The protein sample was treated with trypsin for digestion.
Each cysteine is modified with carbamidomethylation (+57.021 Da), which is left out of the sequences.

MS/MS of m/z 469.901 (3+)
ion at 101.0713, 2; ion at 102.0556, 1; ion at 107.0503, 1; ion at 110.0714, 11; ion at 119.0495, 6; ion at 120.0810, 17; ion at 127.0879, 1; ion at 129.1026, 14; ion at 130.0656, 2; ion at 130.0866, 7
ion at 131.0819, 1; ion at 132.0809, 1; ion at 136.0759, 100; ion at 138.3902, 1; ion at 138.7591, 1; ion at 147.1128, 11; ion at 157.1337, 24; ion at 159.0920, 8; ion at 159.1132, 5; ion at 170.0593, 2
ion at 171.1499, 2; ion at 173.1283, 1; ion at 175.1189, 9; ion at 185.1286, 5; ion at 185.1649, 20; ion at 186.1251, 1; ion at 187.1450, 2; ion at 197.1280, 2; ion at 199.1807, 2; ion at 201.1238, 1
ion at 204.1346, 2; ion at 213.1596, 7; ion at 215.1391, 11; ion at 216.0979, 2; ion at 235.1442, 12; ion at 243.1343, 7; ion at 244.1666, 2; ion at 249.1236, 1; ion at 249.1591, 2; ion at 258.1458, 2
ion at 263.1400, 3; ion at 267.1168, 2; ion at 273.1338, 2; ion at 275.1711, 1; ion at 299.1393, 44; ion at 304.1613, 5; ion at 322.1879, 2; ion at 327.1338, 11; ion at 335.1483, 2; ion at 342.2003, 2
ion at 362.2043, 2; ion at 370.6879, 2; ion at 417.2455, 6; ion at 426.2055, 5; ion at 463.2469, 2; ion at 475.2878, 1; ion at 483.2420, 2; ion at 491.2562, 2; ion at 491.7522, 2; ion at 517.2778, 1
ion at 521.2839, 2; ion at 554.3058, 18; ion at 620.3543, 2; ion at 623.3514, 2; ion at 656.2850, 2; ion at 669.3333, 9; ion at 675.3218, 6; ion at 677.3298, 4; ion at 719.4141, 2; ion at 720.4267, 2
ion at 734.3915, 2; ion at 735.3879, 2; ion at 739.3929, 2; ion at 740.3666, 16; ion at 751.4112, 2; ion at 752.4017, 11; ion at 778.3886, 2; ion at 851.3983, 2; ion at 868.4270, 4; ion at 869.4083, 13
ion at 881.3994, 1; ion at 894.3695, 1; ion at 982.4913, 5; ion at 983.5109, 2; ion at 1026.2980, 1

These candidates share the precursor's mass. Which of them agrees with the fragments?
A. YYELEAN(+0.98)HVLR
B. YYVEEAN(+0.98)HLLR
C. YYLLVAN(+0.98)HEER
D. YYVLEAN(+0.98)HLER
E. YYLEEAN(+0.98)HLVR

The answer is D.

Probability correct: 99%
Peak labels: immonium Y (136.0759) | a2 (299.1393) | int VL-CO (185.1649) | y4 (554.3058) | y6 (740.3666) | y7 (869.4083) | int YV-CO (235.1442) | immonium H (110.0714) | int LE-CO (215.1391) | b2 (327.1338) | y5 (669.3333) | y1 (175.1189) | int LE (243.1343) | int VL (213.1596) | y3 (417.2455) | y2 (304.1613) | y8 (982.4913) | b3 (426.2055) | int YV (263.1400) | y8 2+ (491.7522) | b4-H2O (521.2839) | y6 2+ (370.6879) | int VLE (342.2003) | y7-H2O (851.3983) | y8-NH3 2+ (483.2420) | immonium E (102.0556)